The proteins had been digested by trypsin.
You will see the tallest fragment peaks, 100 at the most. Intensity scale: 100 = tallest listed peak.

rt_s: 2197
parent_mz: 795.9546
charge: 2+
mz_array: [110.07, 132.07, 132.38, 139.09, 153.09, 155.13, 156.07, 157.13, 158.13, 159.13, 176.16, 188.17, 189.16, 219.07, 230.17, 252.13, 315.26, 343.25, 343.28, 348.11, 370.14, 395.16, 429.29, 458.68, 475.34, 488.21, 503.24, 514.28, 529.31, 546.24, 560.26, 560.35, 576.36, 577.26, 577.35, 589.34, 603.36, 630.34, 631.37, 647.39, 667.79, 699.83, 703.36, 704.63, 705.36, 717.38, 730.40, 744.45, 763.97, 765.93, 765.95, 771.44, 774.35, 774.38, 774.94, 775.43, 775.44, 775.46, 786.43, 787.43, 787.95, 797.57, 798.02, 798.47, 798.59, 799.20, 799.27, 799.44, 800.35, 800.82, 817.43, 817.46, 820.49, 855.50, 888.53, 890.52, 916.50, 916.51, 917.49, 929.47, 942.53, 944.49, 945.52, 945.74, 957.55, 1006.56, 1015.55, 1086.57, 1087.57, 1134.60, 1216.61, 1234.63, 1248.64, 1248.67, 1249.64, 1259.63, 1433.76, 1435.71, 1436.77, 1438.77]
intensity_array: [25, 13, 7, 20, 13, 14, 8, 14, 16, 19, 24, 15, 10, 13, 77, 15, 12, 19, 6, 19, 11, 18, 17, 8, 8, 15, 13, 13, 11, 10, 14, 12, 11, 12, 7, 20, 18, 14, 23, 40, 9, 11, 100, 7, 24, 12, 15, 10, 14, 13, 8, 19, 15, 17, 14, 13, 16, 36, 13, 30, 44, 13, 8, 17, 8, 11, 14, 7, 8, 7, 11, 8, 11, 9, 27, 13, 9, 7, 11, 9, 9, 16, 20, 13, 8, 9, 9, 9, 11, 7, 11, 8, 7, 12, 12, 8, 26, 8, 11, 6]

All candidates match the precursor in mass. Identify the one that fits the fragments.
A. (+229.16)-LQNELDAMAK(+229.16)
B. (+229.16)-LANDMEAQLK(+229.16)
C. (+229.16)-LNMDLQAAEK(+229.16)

C, (+229.16)-LNMDLQAAEK(+229.16).

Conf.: 90%
Fragment assignments: whole tag = 230.17, a1 = 315.26, b1 = 343.25, a2 = 429.29, int(MDLQ) = 488.21, a3 = 560.35, y3 = 576.36, y4 = 647.39, b4 = 703.36, y5 = 775.46, p-NH3++ = 787.43, y6 = 888.53, a6 = 916.51, b6 = 944.49, b7 = 1015.55, b8 = 1086.57, b8 13C = 1087.57, y8 = 1134.60, y9 = 1248.64